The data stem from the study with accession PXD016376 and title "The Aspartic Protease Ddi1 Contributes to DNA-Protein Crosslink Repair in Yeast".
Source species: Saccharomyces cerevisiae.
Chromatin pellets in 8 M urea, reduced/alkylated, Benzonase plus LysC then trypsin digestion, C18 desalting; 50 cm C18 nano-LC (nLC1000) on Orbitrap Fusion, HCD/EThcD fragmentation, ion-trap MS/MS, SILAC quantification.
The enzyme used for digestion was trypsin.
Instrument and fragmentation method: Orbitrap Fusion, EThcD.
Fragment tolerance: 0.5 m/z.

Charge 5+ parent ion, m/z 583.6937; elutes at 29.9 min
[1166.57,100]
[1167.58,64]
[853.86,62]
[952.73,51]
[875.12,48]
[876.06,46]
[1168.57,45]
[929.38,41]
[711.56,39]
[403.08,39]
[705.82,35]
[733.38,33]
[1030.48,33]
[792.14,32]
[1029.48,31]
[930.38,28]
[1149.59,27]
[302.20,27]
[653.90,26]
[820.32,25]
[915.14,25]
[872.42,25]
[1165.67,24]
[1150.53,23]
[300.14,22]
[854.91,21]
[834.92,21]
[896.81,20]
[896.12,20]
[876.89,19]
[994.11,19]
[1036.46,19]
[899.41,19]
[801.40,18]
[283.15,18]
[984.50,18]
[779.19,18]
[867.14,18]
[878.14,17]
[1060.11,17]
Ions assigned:
- y20+++, 792.14
- y21+++ +E, 834.92
- c2 +QR, 302.20
- c6, 801.40
- c12++, 733.38
- c14++ +QL, 853.86
- z16++ or c23+++, 929.38
Interpretation: QRQELEEQAHQAQLDHEQQITQVK
Posterior probability: 85%
Monoisotopic mass: 2913.4329 Da
Intensity explained: 19%
Bonds covered: 6 of 23
Species: Saccharomyces cerevisiae
Precursor neutral mass: 2913.432 Da
Residues the ladder does not order: Q1-R2, L5-E6, E7-A12, Q13-L14, D15-K24